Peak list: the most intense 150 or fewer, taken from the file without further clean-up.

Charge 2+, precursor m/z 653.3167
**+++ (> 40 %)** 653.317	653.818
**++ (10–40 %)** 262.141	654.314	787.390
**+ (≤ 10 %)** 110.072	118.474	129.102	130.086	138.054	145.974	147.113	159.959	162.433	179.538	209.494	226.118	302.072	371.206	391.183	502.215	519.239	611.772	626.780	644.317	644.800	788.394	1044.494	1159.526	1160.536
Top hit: VRDLTSDQEDK
Conf.: 0.99
Also possible: none close
PTMs: none
Elemental formula: C52H88N16O23
Calculated monoisotopic mass: 1304.6208 Da
Precursor error: -1.5 ppm
Intensity explained: 87%
Cleavages seen: 5 of 10
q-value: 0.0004
Neutral mass: 1304.619 Da
Fragment ions: 129.102 y1-H2O+; 130.086 y1-NH3+; 147.113 y1+; 262.141 y2+; 371.206 b3+; 391.183 y3+; 502.215 y4-NH3+; 519.239 y4+; 644.317 precursor-H2O++; 644.800 precursor-NH3++; 653.317 precursor++; 653.818 precursor++ M+1; 787.390 b7+; 788.394 b7+ M+1; 1044.494 b9+; 1159.526 b10+; 1160.536 b10+ M+1

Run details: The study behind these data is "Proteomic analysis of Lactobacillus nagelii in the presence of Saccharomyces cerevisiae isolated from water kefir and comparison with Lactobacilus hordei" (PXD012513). Sample details: organism: Liquorilactobacillus hordei; strain: TMW 1.1822; material: whole culture cells; treatment: none (single culture); time: 10 hour; medium: water kefir medium. Protease: trypsin. Instrument: Q Exactive HF; fragmentation: HCD.